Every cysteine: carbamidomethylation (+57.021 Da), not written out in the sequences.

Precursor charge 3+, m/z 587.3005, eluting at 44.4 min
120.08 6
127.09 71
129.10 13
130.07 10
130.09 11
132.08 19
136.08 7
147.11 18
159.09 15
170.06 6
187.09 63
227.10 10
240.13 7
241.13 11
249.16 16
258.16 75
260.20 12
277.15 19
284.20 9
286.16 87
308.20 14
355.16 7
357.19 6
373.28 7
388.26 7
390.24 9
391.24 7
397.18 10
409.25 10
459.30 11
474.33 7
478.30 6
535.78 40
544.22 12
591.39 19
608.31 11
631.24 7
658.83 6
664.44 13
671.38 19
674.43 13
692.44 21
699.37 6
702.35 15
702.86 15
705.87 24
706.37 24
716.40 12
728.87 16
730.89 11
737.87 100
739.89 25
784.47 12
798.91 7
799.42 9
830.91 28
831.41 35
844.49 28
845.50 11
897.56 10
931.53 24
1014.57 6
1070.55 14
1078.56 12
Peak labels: 147.11: y1, 260.20: y2, 373.28: y3, 474.33: y4, 844.49: y7, 931.53: y8, 1078.56: y9, 608.31: y10(2+), 658.83: y11(2+), 702.35: y12(2+), 737.87: y13(2+), 830.91: y14(2+), 286.16: b2, 357.19: b3, 129.10: y1-18, 130.09: y1-17, 1014.57: y9-64, 705.87: y13-64(2+), 728.87: y13-18(2+), 798.91: y14-64(2+), 258.16: a2, 397.18: int ASTH, 159.09: imm(W), 702.86: y12(2+) M+1, 706.37: y13-64(2+) M+1, 799.42: y14-64(2+) M+1, 831.41: y14(2+) M+1
Rank 1: VWASTHM[Oxidation]SPSWTLLK
Confidence: very strong
PTMs: oxidation on M7
Chemical formula: C81H122N20O22S
Precursor error: +1.9 ppm
Backbone bonds with an ion: 12 of 14
Protein match: Protection of telomeres protein 1 (POT1, Q9NUX5)
Location: 138-152
Stretches of unproven order: P9-W11

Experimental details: The sample was sourced from Homo sapiens. Proteins were digested with trypsin. Fragmentation was done with HCD.